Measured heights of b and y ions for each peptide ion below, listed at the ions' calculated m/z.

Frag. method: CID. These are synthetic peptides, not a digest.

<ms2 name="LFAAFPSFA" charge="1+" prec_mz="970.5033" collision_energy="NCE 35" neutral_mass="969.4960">
<masses>324.155 332.197 403.234 421.208 550.302 568.277 639.314 647.355 710.351 734.387 857.419 881.456</masses>
<heights>1 3 12 92 35 27 8 5 8 21 3 100</heights>
<ion>"y3" "b3" "b4" "y4" "b5" "y5" "y6" "b6" "y7" "b7" "y8" "b8"</ion>
</ms2>

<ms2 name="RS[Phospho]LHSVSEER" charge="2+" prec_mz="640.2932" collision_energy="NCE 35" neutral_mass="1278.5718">
<masses>304.162 324.107 424.195 433.204 437.191 520.236 553.237 562.243 574.250 619.305 661.282 706.337 760.350 843.396 847.382 956.480 976.425 1105.467 1123.478</masses>
<heights>100 13 1 4 1 27 7 12 27 15 3 27 9 21 2 21 43 13 6</heights>
<ion>"y2" "b2" "b7++" "y3" "b3" "y4" "b9++" "y9++" "b4" "y5" "b5" "y6" "b6" "y7" "b7" "y8" "b8" "b9" "y9"</ion>
</ms2>

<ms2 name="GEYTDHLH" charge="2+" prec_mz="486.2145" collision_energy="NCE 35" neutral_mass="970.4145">
<masses>156.077 187.071 269.161 350.135 393.182 406.220 408.680 451.182 521.247 566.209 622.294 703.268 785.358 816.352</masses>
<heights>7 8 4 4 100 15 5 10 17 4 33 2 27 11</heights>
<ion>"y1" "b2" "y2" "b3" "y6++" "y3" "b7++" "b4" "y4" "b5" "y5" "b6" "y6" "b7"</ion>
</ms2>

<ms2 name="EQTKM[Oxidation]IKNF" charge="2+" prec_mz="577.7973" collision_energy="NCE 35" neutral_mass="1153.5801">
<masses>280.129 408.224 438.236 449.247 487.251 495.258 513.276 521.308 668.344 747.371 875.466 897.486</masses>
<heights>30 30 10 20 10 100 20 20 10 20 30 30</heights>
<ion>"y2" "y3" "b7++" "y7++" "b4" "b8++" "y8++" "y4" "y5" "b6" "b7" "y7"</ion>
</ms2>

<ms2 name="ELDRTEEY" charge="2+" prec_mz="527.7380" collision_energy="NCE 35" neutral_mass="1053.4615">
<masses>182.081 243.134 311.124 358.161 406.675 437.201 440.166 514.262 541.214 615.310 697.315 744.352 812.342 873.395</masses>
<heights>100 4 31 2 2 53 4 10 4 8 6 20 16 53</heights>
<ion>"y1" "b2" "y2" "b3" "y6++" "b7++" "y3" "b4" "y4" "b5" "y5" "b6" "y6" "b7"</ion>
</ms2>

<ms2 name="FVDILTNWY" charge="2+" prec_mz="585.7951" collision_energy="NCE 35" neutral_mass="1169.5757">
<masses>182.081 247.144 362.171 368.160 475.255 482.203 689.387 696.335 803.430 809.419 924.446 989.509 1023.515</masses>
<heights>28 9 35 100 87 96 89 73 26 9 6 87 1</heights>
<ion>"y1" "b2" "b3" "y2" "b4" "y3" "b6" "y5" "b7" "y6" "y7" "b8" "y8"</ion>
</ms2>

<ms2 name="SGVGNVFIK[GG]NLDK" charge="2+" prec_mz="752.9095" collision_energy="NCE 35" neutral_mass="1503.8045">
<masses>244.129 262.140 301.151 375.224 415.194 422.748 489.267 496.282 508.780 514.262 545.816 565.801 602.838 622.343 631.349 661.330 679.857 680.883 709.394 731.405 774.414 844.489 991.557 1016.552 1090.625 1130.595 1204.668 1243.679 1261.690 1358.706 1360.758</masses>
<heights>6 10 6 4 9 5 32 14 3 31 13 8 8 52 34 10 29 23 19 55 10 42 100 16 23 6 16 12 11 20 2</heights>
<ion>"b3" "y2" "b4" "y3" "b5" "y6++" "y4" "y7++" "b9++" "b6" "y8++" "b10++" "y9++" "b11++" "y10++" "b7" "b12++" "y11++" "y12++" "y5" "b8" "y6" "y7" "b9" "y8" "b10" "y9" "b11" "y10" "b12" "y11"</ion>
</ms2>